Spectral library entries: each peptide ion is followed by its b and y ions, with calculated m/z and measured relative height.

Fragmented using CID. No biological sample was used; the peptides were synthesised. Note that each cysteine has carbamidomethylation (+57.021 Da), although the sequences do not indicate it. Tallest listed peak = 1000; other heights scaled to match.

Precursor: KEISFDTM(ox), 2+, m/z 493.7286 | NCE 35
mz:166.053 int:244 (y1)
mz:258.145 int:67 (b2)
mz:267.101 int:422 (y2)
mz:371.229 int:1000 (b3)
mz:382.128 int:600 (y3)
mz:411.206 int:22 (b7++)
mz:458.261 int:400 (b4)
mz:529.196 int:289 (y4)
mz:605.329 int:822 (b5)
mz:616.228 int:733 (y5)
mz:720.356 int:489 (b6)
mz:729.312 int:178 (y6)
mz:821.404 int:511 (b7)

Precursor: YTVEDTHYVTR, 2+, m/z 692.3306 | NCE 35
mz:265.118 int:80 (b2)
mz:276.167 int:80 (y2)
mz:338.182 int:20 (y5++)
mz:364.187 int:20 (b3)
mz:375.235 int:160 (y3)
mz:388.706 int:50 (y6++)
mz:446.220 int:60 (y7++)
mz:493.229 int:60 (b4)
mz:505.217 int:10 (b8++)
mz:510.741 int:190 (y8++)
mz:538.298 int:400 (y4)
mz:560.275 int:1000 (y9++)
mz:608.256 int:70 (b5)
mz:610.799 int:390 (y10++)
mz:675.357 int:480 (y5)
mz:709.304 int:20 (b6)
mz:776.405 int:360 (y6)
mz:846.363 int:110 (b7)
mz:891.432 int:480 (y7)
mz:1009.426 int:70 (b8)
mz:1020.474 int:480 (y8)
mz:1108.495 int:90 (b9)
mz:1119.543 int:260 (y9)
mz:1209.542 int:40 (b10)
mz:1220.591 int:20 (y10)

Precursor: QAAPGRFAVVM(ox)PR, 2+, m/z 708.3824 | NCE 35
mz:271.140 int:200 (b3)
mz:272.172 int:267 (y2)
mz:419.207 int:200 (y3)
mz:496.279 int:67 (y8++)
mz:499.283 int:67 (b10++)
mz:518.276 int:200 (y4)
mz:524.790 int:67 (y9++)
mz:573.316 int:467 (y10++)
mz:581.315 int:200 (b6)
mz:608.835 int:733 (y11++)
mz:617.344 int:133 (y5)
mz:621.327 int:267 (b12++)
mz:644.353 int:1000 (y12++)
mz:688.381 int:133 (y6)
mz:799.421 int:133 (b8)
mz:835.449 int:333 (y7)
mz:898.489 int:267 (b9)
mz:997.558 int:400 (b10)
mz:1144.593 int:467 (b11)
mz:1145.625 int:267 (y10)
mz:1216.662 int:67 (y11)

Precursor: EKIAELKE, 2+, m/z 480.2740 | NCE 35
mz:148.060 int:190 (y1)
mz:221.637 int:240 (b4++)
mz:258.145 int:140 (b2)
mz:259.645 int:20 (y4++)
mz:276.155 int:210 (y2)
mz:286.158 int:20 (b5++)
mz:342.700 int:20 (b6++)
mz:351.705 int:50 (y6++)
mz:371.229 int:430 (b3)
mz:389.239 int:850 (y3)
mz:406.747 int:210 (b7++)
mz:415.753 int:430 (y7++)
mz:442.266 int:170 (b4)
mz:518.282 int:240 (y4)
mz:571.309 int:250 (b5)
mz:589.319 int:730 (y5)
mz:684.393 int:150 (b6)
mz:702.403 int:1000 (y6)
mz:812.488 int:310 (b7)
mz:830.498 int:10 (y7)

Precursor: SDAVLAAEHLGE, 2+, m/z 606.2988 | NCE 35
mz:203.066 int:50 (b2)
mz:205.082 int:110 (y2)
mz:274.103 int:230 (b3)
mz:318.166 int:120 (y3)
mz:328.156 int:30 (y6++)
mz:373.172 int:340 (b4)
mz:447.719 int:40 (b9++)
mz:455.225 int:280 (y4)
mz:469.751 int:30 (y9++)
mz:486.256 int:410 (b5)
mz:504.261 int:20 (b10++)
mz:505.269 int:50 (y10++)
mz:532.772 int:230 (b11++)
mz:557.293 int:480 (b6)
mz:562.783 int:20 (y11++)
mz:584.267 int:370 (y5)
mz:628.330 int:220 (b7)
mz:655.305 int:760 (y6)
mz:726.342 int:980 (y7)
mz:757.373 int:220 (b8)
mz:839.426 int:1000 (y8)
mz:894.432 int:290 (b9)
mz:938.494 int:100 (y9)
mz:1007.516 int:430 (b10)
mz:1009.531 int:70 (y10)
mz:1064.537 int:340 (b11)

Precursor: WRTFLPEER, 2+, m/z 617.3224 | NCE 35
mz:175.119 int:30 (y1)
mz:304.162 int:620 (y2)
mz:343.188 int:90 (b2)
mz:444.235 int:20 (b3)
mz:524.283 int:30 (y8++)
mz:530.257 int:160 (y4)
mz:591.304 int:60 (b4)
mz:643.341 int:50 (y5)
mz:704.388 int:250 (b5)
mz:790.409 int:90 (y6)
mz:801.441 int:30 (b6)
mz:891.457 int:320 (y7)
mz:930.483 int:1000 (b7)
mz:1059.526 int:270 (b8)

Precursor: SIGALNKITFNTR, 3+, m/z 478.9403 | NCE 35
mz:201.123 int:80 (b2)
mz:319.666 int:20 (y5++)
mz:329.182 int:10 (b4)
mz:342.706 int:10 (b7++)
mz:390.210 int:30 (y3)
mz:399.248 int:40 (b8++)
mz:440.256 int:10 (y7++)
mz:442.266 int:10 (b5)
mz:449.771 int:70 (b9++)
mz:497.277 int:20 (y8++)
mz:537.278 int:40 (y4)
mz:553.819 int:70 (y9++)
mz:589.338 int:20 (y10++)
mz:617.849 int:1000 (y11++)
mz:638.326 int:70 (y5)
mz:684.404 int:20 (b7)
mz:797.488 int:10 (b8)